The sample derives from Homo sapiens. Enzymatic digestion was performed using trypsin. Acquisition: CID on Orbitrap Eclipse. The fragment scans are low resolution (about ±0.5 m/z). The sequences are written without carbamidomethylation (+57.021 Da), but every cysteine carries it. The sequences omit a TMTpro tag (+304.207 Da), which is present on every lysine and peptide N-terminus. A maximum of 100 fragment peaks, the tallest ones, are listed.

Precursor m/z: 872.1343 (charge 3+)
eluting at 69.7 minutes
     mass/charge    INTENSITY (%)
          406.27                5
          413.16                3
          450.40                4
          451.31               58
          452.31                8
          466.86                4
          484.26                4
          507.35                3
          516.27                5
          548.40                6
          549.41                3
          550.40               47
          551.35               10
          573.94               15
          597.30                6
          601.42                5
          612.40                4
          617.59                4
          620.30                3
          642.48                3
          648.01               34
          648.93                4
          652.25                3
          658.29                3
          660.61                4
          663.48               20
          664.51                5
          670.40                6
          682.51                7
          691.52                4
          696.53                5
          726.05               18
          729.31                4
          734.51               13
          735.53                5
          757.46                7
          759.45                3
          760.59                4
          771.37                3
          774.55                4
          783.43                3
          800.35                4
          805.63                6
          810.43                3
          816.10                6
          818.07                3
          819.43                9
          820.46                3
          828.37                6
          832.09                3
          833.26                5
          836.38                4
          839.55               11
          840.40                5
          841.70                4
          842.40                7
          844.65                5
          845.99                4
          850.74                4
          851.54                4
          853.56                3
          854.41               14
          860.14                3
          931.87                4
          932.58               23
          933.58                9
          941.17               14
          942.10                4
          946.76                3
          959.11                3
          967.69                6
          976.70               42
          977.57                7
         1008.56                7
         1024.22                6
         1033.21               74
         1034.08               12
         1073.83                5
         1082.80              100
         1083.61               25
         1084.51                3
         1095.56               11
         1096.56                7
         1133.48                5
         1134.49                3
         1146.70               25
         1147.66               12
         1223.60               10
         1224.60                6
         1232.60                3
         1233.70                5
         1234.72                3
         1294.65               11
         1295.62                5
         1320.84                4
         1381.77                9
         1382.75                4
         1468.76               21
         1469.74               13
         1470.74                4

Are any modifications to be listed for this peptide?
None to report.

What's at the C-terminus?
Lysine (K).

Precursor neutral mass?
It comes to 2613.381 Da, via (m/z − 1.00728) × 3.

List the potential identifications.
  DGDNIIYQASSPDEAALVK, probability 99%

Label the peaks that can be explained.
451.31 [y1] | 550.40 [y2] | 663.48 [y3] | 734.51 [y4] | 805.63 [y5] | 1146.70 [y8] | 573.94 [y8²⁺] | 1233.70 [y9] | 696.53 [y11²⁺] | 760.59 [y12²⁺] | 819.43 [b5] | 932.58 [b6] | 1095.56 [b7] | 1223.60 [b8] | 1294.65 [b9] | 648.01 [b9²⁺] | 1381.77 [b10] | 1468.76 [b11] | 783.43 [b12²⁺] | 941.17 [b15²⁺] | 976.70 [b16²⁺] | 1033.21 [b17²⁺] | 1082.80 [b18²⁺] | 726.05 [b11-H2O²⁺] | 452.31 [y1 M+1] | 551.35 [y2 M+1] | 664.51 [y3 M+1] | 735.53 [y4 M+1] | 820.46 [b5 M+1] | 933.58 [b6 M+1] | 1096.56 [b7 M+1] | 1147.66 [y8 M+1] | 1224.60 [b8 M+1] | 1234.72 [y9 M+1] | 1295.62 [b9 M+1] | 1382.75 [b10 M+1] | 1469.74 [b11 M+1]

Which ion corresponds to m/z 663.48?
The peak at m/z 663.48 is the ion y3, which here means the last 3 residues (LVK), charge 1+.

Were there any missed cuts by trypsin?
None were missed.